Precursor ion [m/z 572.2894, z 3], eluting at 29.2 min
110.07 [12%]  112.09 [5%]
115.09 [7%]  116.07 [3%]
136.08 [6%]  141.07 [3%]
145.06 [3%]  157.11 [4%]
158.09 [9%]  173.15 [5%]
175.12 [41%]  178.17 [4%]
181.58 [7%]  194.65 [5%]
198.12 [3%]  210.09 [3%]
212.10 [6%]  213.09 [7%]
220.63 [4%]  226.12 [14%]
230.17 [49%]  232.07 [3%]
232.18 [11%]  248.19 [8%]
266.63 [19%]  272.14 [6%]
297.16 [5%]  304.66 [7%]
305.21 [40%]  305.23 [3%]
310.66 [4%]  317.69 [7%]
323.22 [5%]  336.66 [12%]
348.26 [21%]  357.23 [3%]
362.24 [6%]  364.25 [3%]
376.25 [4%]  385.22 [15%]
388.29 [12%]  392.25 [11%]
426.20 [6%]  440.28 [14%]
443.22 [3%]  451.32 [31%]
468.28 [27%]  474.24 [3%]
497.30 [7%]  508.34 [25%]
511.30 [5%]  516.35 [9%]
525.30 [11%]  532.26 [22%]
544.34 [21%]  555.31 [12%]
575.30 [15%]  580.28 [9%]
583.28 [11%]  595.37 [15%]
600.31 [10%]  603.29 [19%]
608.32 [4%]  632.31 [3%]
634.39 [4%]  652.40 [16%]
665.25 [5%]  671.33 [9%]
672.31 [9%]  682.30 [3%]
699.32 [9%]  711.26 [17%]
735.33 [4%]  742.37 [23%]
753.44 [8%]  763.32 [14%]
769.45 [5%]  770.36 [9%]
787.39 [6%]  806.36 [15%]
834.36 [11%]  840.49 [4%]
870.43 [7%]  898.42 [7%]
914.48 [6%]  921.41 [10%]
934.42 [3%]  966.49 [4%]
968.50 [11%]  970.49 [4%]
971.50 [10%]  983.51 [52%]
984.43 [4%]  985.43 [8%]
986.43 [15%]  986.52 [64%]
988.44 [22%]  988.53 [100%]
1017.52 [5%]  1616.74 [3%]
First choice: RDLM[Oxidation]AC[Carbamidomethyl]AQTGSGK[TMTpro], confident
Calculated mass: 1713.8463 Da
Precursor error: +0.1 ppm
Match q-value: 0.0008
Neutral mass: 1713.846 Da
Order not fixed by the main ion series: R1-D2
Identified fragments:
451.32  y1
508.34  y2
595.37  y3
652.40  y4
753.44  y5
272.14  b2
385.22  b3
532.26  b4
266.63  b4(2+)
603.29  b5
763.32  b6
834.36  b7
634.39  y4-H2O
317.69  y4-H2O(2+)
699.32  b6-CH4SO
770.36  b7-CH4SO
898.42  b8-CH4SO
357.23  a3
575.30  a5
735.33  a6
806.36  a7
112.09  R-NH3 immonium
305.21  cleaved tag

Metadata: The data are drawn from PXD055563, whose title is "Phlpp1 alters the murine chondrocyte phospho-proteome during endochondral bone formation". Derived from Mus musculus. Sample details: material: chondrocytes; extract: total protein (unenriched); fraction: 03. The digesting enzyme was trypsin. The spectra were recorded on Orbitrap Fusion Lumos.